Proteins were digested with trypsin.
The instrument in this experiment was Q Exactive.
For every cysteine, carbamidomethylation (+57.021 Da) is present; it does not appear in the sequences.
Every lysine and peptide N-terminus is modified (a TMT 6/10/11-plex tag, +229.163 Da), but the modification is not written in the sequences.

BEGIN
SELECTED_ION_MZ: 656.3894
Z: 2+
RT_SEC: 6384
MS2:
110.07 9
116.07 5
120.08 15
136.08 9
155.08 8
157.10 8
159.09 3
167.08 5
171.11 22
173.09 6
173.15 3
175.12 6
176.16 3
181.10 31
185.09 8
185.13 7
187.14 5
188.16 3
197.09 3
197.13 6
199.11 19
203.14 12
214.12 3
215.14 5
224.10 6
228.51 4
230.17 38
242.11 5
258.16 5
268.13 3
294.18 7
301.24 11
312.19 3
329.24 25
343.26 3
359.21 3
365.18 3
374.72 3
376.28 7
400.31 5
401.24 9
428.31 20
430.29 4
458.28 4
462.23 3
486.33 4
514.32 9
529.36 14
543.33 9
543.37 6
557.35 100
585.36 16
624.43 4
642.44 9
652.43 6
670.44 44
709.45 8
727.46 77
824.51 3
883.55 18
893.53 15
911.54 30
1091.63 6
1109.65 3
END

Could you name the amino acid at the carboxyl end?
It is alanine (A).

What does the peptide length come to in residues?
Residues: 11.

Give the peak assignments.
203.14	y2 +LA
401.24	y4 +PT
329.24	b1 +V
428.31	b2 +V
557.35	b3 +E
670.44	b4 +I
727.46	b5 +G
824.51	b6 +P
911.54	b7 +S
1109.65	b9 +PT
185.13	y2-H2O
652.43	b4-H2O
709.45	b5-H2O
893.53	b7-H2O
1091.63	b9-H2O
301.24	a1
400.31	a2
529.36	a3
642.44	a4
883.55	a7
155.08	int. GP
157.10	int. PS-CO
167.08	int. PS-H2O
171.11	int. IG
181.10	int. PT-H2O
185.09	int. PS
187.14	int. TL-CO
197.13	int. TL-H2O
199.11	int. PT
215.14	int. TL
224.10	int. GPS-H2O
242.11	int. GPS
294.18	int. PTL-H2O
312.19	int. PTL
230.17	tag ion

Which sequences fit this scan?
VVEIGPSPTLA
Estimated confidence: 0.99

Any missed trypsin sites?
None.

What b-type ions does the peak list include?
b1, b2, b3, b4, b5, b6, b7 and b9.

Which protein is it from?
Fatty acid synthase subunit alpha (FAS2, P19097), residues 44 to 54.